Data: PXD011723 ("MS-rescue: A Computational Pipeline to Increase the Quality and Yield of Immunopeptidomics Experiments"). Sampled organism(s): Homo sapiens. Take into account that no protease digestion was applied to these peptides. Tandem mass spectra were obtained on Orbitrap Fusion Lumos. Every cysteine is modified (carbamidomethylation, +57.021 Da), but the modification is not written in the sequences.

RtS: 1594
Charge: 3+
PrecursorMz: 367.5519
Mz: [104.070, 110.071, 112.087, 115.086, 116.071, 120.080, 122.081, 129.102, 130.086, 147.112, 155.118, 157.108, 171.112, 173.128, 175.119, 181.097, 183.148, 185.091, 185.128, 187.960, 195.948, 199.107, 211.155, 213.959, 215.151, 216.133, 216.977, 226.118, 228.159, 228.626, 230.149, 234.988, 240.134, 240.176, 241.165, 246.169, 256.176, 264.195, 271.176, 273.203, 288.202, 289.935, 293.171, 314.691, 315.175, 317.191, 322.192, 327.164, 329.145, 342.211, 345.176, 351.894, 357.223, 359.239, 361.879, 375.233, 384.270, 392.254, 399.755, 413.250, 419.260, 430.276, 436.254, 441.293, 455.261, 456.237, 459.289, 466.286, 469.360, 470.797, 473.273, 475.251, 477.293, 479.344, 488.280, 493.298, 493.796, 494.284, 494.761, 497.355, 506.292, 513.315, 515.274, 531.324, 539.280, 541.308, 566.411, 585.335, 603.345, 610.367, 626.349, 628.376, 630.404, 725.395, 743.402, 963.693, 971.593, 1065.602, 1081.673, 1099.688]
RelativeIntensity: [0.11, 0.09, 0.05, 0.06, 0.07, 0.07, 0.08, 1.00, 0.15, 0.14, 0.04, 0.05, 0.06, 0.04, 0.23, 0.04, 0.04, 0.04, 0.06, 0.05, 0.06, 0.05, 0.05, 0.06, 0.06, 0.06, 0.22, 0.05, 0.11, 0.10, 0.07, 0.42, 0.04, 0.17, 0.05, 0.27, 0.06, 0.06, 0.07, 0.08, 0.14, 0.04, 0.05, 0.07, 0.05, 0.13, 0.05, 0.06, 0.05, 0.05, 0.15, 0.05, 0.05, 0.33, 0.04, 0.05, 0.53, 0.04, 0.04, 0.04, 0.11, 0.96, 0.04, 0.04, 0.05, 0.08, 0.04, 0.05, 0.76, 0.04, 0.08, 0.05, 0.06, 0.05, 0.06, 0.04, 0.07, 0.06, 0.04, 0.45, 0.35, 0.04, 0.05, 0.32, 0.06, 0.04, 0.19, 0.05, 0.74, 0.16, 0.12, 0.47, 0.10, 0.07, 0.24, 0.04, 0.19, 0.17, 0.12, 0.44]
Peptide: KTKDPTAALR, probability 0.99
Modifications: none; Formula: C47H85N15O15; Precursor error: -1.0 ppm; Share of listed intensity explained: 28%; Bonds covered: 8 of 9; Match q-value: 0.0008; Source protein: Pseudouridylate synthase 7 homolog (PUS7, Q96PZ0); Position in protein: 427-436; Observed mass: 1099.634 Da
Fragment matches:
  175.119 y1
  288.202 y2
  359.239 y3
  430.276 y4
  531.324 y5
  628.376 y6
  314.691 y6^2+
  743.402 y7
  436.254 y8^2+
  230.149 b2
  473.273 b4
  157.108 y1-H2O
  271.176 y2-NH3
  342.211 y3-NH3
  413.250 y4-NH3
  513.315 y5-H2O
  610.367 y6-H2O
  171.112 b3-NH3^2+
  455.261 b4-H2O
  228.626 b4-NH3^2+
  361.879 p-NH3^3+
  327.164 int. TKD-H2O
  345.176 int. TKD
  112.087 Imm-R-NH3
Probable second peptide in the scan: RVKLPSGSKK [z=3] - y1 147.112, b2 256.176, b3 384.270, y4 419.260, b4 497.355, y5 506.292, y6 603.345